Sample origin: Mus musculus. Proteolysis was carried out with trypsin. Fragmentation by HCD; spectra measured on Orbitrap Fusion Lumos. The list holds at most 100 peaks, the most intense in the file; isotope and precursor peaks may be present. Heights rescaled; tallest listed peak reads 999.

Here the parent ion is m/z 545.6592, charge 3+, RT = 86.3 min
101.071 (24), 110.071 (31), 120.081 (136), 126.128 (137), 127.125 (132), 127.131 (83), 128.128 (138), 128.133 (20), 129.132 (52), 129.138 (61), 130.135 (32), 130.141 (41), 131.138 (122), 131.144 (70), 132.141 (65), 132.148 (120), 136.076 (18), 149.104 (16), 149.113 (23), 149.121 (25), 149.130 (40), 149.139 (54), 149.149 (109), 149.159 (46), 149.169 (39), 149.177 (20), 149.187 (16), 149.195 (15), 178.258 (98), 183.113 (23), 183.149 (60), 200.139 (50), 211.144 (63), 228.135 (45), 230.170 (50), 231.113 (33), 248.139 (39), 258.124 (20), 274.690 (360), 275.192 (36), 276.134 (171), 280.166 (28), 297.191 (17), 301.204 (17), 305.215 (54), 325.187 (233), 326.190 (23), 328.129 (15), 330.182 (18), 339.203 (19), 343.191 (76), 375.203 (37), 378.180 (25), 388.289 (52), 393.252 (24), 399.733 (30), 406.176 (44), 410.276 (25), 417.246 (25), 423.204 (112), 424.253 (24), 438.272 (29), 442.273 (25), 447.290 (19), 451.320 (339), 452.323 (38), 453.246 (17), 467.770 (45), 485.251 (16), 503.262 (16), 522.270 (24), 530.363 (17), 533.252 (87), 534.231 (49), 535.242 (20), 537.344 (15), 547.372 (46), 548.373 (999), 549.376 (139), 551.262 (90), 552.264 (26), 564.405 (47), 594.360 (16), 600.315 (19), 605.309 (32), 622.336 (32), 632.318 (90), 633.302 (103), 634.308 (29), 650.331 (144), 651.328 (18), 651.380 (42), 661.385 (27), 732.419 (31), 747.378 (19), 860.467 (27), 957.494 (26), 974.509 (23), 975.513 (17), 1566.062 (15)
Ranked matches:
1. QFFQVPLNIPK[TMTpro]	99%
Modifications: a TMTpro tag on K11; Elemental formula: C73[13C]7H124N16[15N]2O18; Precursor error: +2.5 ppm; Matched intensity: 77%; Backbone bonds with an ion: 9 of 10; Protein's organism: Mus musculus
Assigned peaks: 101.07 a1, 120.08 F immonium, 126.13 tag reporter, 127.13 tag reporter, 127.13 tag reporter, 128.13 tag reporter, 128.13 tag reporter, 129.13 tag reporter, 129.14 tag reporter, 130.14 tag reporter, 130.14 tag reporter, 131.14 tag reporter, 131.14 tag reporter, 132.14 tag reporter, 132.15 tag reporter, 183.15 internal PL-CO, 200.14 internal QV-CO, 211.14 internal PL, 228.14 internal QV, 248.14 a2, 258.12 b2-H2O, 274.69 y2++, 275.19 y2++ isotope, 276.13 b2, 305.22 tag ion, 325.19 internal QVP, 326.19 internal QVP isotope, 375.20 internal FQV, 406.18 b3-NH3, 423.20 b3, 424.25 internal VPLN, 438.27 internal QVPL, 451.32 y1, 452.32 y1 isotope, 522.27 internal FFQV, 530.36 y2-H2O, 533.25 b4-H2O, 534.23 b4-NH3, 548.37 y2, 549.38 y2 isotope, 551.26 b4, 552.26 b4 isotope, 622.34 a5, 632.32 b5-H2O, 633.30 b5-NH3, 634.31 b5-NH3 isotope, 650.33 b5, 651.33 b5 isotope, 747.38 b6, 860.47 b7, 974.51 b8, 975.51 b8 isotope